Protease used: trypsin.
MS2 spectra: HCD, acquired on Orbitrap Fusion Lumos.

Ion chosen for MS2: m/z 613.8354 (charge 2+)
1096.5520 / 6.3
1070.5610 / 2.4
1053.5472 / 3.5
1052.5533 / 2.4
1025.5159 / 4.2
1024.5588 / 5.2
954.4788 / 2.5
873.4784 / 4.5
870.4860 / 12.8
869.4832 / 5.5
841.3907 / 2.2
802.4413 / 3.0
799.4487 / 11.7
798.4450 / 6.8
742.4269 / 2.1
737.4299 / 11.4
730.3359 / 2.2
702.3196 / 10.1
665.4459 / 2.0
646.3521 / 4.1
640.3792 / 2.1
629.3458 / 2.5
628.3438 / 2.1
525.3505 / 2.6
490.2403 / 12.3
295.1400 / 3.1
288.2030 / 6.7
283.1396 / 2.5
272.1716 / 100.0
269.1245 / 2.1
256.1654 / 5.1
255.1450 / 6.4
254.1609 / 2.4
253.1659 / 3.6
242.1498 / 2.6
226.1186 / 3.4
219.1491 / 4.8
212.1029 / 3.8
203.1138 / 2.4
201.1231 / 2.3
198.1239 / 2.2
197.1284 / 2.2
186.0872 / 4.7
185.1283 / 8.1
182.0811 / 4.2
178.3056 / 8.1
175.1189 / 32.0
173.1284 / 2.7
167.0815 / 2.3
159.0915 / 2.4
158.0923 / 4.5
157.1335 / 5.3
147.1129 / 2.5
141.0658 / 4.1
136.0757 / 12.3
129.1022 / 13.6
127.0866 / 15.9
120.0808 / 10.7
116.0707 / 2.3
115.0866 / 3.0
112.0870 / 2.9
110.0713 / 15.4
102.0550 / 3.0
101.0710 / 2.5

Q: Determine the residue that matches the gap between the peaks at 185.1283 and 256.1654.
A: Peak-to-peak difference 71.0371; matches alanine (A), residue mass 71.0371.

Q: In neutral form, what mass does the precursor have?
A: That works out to 1225.656 Da: (m/z − 1.00728) × 2.

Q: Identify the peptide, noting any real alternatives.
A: IAALRPDWER (confidence 98%)

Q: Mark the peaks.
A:
| m/z | ion |
|---|---|
| 175.1189 | y1 +R |
| 490.2403 | y3 +WE |
| 702.3196 | y5 +PD |
| 185.1283 | b2 +IA |
| 256.1654 | b3 +A |
| 525.3505 | b5 +LR |
| 737.4299 | b7 +PD |
| 1052.5533 | b9 +WE |
| 158.0923 | y1-NH3 |
| 841.3907 | y6-NH3 |
| 954.4788 | y7-NH3 |
| 1025.5159 | y8-NH3 |
| 1096.5520 | y9-NH3 |
| 157.1335 | a2 |
| 1024.5588 | a9 |
| 102.0550 | imm. E |
| 112.0870 | imm. R-NH3 |
| 159.0915 | imm. W |

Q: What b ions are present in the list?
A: b2, b3, b5, b7 and b9.

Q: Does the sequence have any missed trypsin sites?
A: Count: 0.